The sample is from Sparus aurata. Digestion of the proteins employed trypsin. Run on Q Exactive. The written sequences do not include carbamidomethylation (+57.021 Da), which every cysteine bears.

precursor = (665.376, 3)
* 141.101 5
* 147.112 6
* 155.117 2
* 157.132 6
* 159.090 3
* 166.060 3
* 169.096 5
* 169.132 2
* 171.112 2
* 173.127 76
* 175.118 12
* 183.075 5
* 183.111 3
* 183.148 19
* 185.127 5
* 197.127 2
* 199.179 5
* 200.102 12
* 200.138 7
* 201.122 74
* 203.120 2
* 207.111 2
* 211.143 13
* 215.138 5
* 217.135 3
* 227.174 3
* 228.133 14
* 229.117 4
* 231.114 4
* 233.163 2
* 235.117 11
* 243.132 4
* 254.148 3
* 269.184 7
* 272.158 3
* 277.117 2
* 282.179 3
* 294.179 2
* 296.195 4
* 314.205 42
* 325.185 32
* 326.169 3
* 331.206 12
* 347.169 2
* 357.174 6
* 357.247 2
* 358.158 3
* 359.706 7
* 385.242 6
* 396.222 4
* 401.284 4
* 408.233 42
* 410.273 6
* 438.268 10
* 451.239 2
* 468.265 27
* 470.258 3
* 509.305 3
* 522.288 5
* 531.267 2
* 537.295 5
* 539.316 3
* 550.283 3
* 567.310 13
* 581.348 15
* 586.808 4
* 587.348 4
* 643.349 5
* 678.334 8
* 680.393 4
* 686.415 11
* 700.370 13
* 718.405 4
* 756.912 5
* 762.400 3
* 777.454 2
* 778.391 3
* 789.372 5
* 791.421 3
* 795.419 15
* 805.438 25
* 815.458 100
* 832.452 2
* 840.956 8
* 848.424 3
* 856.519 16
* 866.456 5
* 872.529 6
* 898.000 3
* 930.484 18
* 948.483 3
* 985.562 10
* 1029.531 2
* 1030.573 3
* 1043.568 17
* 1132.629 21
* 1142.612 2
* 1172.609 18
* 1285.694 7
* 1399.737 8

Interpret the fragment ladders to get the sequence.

The precursor, m/z 665.376 with charge state 3+, has neutral mass 1993.106 Da.

y series, read from the C-terminus, beginning at water plus a proton (19.018):
y1 175.118: +156.100 = R
y? 331.206: +156.088 = a gap consistent with R, or G + V
y? 468.265: +137.059 = H
y? 581.348: +113.083 = L/I
y? 718.405: +137.057 = H
y? 815.458: +97.053 = P
y? 930.484: +115.026 = D
y? 1043.568: +113.084 = L/I
y? 1172.609: +129.041 = E
y? 1285.694: +113.085 = L/I
y? 1399.737: +114.043 = N
Beyond the last y ion, up to the whole peptide (MH+): 594.38 = a gap, not read here

b series, read from the N-terminus, beginning at a proton (1.007):
b2 201.122: +200.115 = a gap consistent with L/I + S, or T + V
b3 314.205: +113.083 = L/I
b4 385.242: +71.037 = A

Across the two ladders, b 385.242 to the complement of y 1399.737: 210.14 = a gap consistent with L/I + P

So far the sequence reads [200.115 Da]LA[210.14 Da]NLELDPHLH[156.088 Da]R, with masses in place of the unread parts. L stands for leucine or isoleucine, which have the same mass.

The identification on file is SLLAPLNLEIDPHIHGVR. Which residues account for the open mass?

- SL: calculated 200.116, observed 200.115
- PL: calculated 210.137, observed 210.14
- GV: calculated 156.090, observed 156.088
Whole peptide: calculated 1993.111 Da, measured 1993.106.

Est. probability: 99%
Peak identities: 175.118 y1, 331.206 y3, 468.265 y4, 581.348 y5, 718.405 y6, 359.706 y6^2, 815.458 y7, 408.233 y7^2, 930.484 y8, 1043.568 y9, 522.288 y9^2, 1172.609 y10, 586.808 y10^2, 1285.694 y11, 643.349 y11^2, 1399.737 y12, 700.370 y12^2, 756.912 y13^2, 805.438 y14^2, 840.956 y15^2, 201.122 b2, 314.205 b3, 385.242 b4, 832.452 b15^2, 451.239 y4-NH3, 183.111 b2-H2O, 296.195 b3-H2O, 173.127 a2, 357.247 a4, 141.101 internal AP-CO, 157.132 internal LA-CO, 169.096 internal AP, 183.148 internal PL-CO, 185.127 internal LA, 199.179 internal LL-CO, 200.138 internal LN-CO, 211.143 internal PL, 215.138 internal LE-CO, 227.174 internal LL, 228.133 internal LN, 229.117 internal ID, 235.117 internal PH, 243.132 internal LE, 282.179 internal LAP, 325.185 internal PLN, 326.169 internal IDP, 357.174 internal NLE, 358.158 internal EID, 396.222 internal APLN, 438.268 internal PLNL, 470.258 internal LNLE, 567.310 internal PLNLE, 680.393 internal PLNLEI